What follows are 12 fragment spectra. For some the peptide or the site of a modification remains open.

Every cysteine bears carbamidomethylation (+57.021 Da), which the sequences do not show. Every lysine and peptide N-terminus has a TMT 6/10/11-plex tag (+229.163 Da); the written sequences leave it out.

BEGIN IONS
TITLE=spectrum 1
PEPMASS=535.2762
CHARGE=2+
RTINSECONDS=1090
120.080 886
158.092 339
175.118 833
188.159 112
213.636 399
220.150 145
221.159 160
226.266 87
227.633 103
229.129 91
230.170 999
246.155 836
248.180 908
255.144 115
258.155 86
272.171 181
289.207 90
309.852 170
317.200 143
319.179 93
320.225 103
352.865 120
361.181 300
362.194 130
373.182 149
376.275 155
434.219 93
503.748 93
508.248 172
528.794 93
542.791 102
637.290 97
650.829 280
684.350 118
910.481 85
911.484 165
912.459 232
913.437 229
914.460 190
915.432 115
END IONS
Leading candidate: SASSFEGR [low]
Precursor neutral mass: 1068.538 Da
Peak assignments:
F immonium 120.08
y1-NH3+ 158.09
y1+ 175.12
cleaved tag 230.17
a1+ 289.21
b1+ 317.20
y3+ 361.18
y4+ 508.25

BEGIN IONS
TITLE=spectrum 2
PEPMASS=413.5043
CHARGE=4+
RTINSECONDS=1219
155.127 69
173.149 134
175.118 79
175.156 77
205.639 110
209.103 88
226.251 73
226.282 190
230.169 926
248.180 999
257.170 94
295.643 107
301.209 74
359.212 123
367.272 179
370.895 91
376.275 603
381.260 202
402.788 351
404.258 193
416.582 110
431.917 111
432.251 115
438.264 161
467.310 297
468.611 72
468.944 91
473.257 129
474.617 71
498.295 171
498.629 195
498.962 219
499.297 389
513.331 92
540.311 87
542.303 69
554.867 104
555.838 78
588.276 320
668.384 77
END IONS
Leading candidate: no peptide assigned
Precursor neutral mass: 1649.988 Da

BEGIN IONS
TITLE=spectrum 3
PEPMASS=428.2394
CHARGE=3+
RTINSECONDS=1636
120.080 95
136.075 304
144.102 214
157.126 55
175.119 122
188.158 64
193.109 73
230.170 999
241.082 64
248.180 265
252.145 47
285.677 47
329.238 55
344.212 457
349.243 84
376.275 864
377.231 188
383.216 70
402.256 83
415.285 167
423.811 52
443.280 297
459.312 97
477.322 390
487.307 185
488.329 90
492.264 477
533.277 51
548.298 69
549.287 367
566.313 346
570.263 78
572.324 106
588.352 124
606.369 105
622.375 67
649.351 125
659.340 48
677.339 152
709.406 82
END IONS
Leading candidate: FDGQETK [fairly high]
Calculated mass: 1281.6971 Da | Precursor neutral mass: 1281.696 Da | Order taken from the database: F1-D2
Peak assignments:
F immonium 120.08
cleaved tag 230.17
a1+ 349.24
y1+ 376.28
y2-H2O+ 459.31
y2+ 477.32
b2+ 492.26
b3+ 549.29
y3-H2O+ 588.35
y3+ 606.37
a4+ 649.35
b4-H2O+ 659.34
b4+ 677.34

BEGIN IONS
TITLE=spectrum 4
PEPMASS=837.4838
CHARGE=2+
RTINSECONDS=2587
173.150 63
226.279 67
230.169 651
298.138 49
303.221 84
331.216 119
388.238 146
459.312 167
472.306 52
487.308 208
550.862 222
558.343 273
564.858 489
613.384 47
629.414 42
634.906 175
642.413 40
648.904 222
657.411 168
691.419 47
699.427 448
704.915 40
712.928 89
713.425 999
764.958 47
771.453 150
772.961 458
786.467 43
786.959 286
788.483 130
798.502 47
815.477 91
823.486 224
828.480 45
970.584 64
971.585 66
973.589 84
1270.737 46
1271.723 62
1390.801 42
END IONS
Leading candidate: unidentified
Precursor neutral mass: 1672.953 Da

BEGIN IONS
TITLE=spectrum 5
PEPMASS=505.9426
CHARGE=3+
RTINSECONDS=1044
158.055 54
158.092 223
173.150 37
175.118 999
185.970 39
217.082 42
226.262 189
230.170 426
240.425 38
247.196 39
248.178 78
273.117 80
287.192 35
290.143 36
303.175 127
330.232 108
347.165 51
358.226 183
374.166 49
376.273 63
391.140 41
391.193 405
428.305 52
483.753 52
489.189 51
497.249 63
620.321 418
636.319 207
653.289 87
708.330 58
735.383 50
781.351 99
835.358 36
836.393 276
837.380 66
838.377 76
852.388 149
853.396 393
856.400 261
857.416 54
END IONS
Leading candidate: no reliable match
Precursor neutral mass: 1514.806 Da

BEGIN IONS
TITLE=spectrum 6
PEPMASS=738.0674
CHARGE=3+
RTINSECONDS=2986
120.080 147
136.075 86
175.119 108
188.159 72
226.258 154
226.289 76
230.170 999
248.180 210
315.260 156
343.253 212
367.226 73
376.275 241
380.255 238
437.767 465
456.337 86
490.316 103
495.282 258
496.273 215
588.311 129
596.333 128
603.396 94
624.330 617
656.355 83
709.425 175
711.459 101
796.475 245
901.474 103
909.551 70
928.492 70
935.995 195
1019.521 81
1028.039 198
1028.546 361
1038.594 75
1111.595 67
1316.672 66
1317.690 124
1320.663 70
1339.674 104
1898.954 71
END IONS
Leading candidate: ETLNVDSIFSESEKR [very low]
Precursor neutral mass: 2211.180 Da
Peak assignments:
F immonium 120.08
y1+ 175.12
cleaved tag 230.17
y9++ 656.36
b6+ 901.47
b14++ 1019.52
y7+ 1111.60
b10-H2O+ 1317.69

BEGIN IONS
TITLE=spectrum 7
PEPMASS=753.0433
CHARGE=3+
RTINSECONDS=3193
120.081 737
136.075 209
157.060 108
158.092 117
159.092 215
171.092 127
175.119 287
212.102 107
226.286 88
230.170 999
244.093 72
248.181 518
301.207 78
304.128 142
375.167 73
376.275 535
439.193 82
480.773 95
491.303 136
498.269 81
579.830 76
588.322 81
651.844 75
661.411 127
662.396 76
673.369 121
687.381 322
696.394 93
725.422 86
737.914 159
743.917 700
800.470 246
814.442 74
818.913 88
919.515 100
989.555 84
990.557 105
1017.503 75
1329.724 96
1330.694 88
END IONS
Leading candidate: none found
Precursor neutral mass: 2256.108 Da

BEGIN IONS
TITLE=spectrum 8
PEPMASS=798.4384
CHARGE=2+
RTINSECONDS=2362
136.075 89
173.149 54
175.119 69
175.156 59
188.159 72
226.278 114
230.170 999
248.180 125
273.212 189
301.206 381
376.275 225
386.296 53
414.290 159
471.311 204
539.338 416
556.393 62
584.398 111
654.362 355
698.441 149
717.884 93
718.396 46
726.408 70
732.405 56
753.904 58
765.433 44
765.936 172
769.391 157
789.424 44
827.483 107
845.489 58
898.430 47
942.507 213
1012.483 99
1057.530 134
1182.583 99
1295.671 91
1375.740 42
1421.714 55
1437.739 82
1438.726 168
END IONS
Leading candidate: no reliable match
Precursor neutral mass: 1594.862 Da

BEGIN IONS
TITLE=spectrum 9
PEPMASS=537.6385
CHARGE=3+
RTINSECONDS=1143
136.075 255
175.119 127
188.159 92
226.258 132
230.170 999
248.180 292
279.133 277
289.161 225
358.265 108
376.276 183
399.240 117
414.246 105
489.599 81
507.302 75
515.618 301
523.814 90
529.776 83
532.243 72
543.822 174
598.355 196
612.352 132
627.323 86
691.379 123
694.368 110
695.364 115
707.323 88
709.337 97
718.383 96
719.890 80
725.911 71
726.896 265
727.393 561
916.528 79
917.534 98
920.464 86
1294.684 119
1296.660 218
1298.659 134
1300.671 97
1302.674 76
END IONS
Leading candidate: TKEECEK [very low]
Precursor neutral mass: 1609.894 Da
Peak assignments:
cleaved tag 230.17
y1-H2O+ 358.27
y1+ 376.28

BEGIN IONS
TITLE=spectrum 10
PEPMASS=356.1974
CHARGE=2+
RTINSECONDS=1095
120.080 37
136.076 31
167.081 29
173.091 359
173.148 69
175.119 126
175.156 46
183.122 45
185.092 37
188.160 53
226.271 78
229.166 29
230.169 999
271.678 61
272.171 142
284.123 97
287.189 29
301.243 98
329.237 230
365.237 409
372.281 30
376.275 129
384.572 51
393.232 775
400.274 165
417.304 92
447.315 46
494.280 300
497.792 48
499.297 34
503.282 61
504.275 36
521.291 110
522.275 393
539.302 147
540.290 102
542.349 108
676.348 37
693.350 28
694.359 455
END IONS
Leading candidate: no peptide assigned
Precursor neutral mass: 710.380 Da

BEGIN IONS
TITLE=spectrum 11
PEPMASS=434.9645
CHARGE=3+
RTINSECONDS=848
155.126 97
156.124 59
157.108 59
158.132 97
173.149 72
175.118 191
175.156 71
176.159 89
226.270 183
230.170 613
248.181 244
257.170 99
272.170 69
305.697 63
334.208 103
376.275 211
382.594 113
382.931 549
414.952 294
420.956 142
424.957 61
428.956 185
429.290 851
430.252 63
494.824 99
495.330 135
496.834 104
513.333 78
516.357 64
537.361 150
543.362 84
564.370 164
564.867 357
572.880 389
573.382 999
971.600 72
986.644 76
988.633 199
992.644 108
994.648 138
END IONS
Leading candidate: unknown
Precursor neutral mass: 1301.872 Da

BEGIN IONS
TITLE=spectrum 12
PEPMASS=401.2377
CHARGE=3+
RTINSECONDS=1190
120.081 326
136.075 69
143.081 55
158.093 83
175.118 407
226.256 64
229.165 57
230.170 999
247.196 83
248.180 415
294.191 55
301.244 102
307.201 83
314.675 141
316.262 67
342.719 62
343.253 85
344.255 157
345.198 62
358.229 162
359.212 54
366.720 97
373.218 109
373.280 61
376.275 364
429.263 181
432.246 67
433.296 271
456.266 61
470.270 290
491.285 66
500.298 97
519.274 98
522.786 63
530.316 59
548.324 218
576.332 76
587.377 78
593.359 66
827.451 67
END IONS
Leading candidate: QAFRPPTR [fairly high]
Calculated mass: 1200.6930 Da | Precursor neutral mass: 1200.691 Da | Order taken from the database: P6-T7
Peak assignments:
F immonium 120.08
y1-NH3+ 158.09
y1+ 175.12
cleaved tag 230.17
b1+ 358.23
b4++ 366.72
y3+ 373.22
b2+ 429.26
y4+ 470.27
b3+ 576.33
y7-NH3+ 827.45

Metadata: The material is from Homo sapiens. The study examines how the kinase MST4 drives osteosarcoma cell proliferation. SaOS-2 osteosarcoma cells overexpressing MST4 were compared with empty-vector control cells (three dish replicates each) by TMT-labelled quantitative proteomics, with follow-up PRM validation and siRNA knockdown of candidate proteins. Experimental condition: strain: SaOS-2; material: osteosarcoma cells; tmt mix: MST4 overexpression and empty vector control, three replicates each. Cleavage enzyme: trypsin. Instrument used: Orbitrap Fusion. Fragmentation used: HCD.